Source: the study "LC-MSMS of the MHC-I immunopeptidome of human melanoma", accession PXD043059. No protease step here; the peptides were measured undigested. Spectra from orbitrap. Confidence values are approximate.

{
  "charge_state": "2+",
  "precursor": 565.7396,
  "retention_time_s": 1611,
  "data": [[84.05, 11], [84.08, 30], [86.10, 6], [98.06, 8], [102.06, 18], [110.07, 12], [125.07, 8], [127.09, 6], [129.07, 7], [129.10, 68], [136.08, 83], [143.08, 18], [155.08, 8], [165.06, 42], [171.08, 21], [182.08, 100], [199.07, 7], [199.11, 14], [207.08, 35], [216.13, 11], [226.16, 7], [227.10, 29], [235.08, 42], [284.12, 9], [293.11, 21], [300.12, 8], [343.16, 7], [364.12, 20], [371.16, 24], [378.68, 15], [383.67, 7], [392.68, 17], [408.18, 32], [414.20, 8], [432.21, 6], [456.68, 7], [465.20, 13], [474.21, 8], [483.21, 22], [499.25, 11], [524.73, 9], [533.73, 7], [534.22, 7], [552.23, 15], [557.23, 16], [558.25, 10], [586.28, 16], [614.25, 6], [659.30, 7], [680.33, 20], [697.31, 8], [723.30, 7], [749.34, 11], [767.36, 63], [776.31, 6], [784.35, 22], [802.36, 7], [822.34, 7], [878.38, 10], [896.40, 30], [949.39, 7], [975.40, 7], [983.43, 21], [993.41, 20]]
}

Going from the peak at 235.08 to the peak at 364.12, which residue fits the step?
The step is 129.04; glutamate (E) has residue mass 129.04 and matches it.

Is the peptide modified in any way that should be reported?
Yep: oxidation on M1.

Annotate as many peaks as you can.
84.05: imm. E-H2O, 84.08: imm. K-NH3, 102.06: imm. E, 127.09: internal GP-CO, 136.08: imm. Y, 155.08: internal GP, 171.08: b2-CH4SO, 182.08: y1, 199.11: internal PE-CO, 207.08: a2, 216.13: internal SK, 227.10: internal PE, 235.08: b2, 284.12: internal GPE, 293.11: y2-H2O, 300.12: b3-CH4SO, 364.12: b3, 371.16: internal SGPE, 408.18: y3, 432.21: internal SESK, 465.20: y4, 483.21: y9-H2O++, 534.22: y5-H2O, 552.23: y5, 557.23: precursor-NH3++, 659.30: b7-CH4SO, 680.33: y6, 723.30: b7, 749.34: y7-H2O, 767.36: y7, 878.38: y8-H2O, 896.40: y8, 949.39: b9, 983.43: y9

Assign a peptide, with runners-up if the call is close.
1. M[+15.9949]SESKSGPEY, very strong, 99%

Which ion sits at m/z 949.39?
The ion at m/z 949.39 is b9, corresponding to the first 9 residues (MSESKSGPE), charge 1+.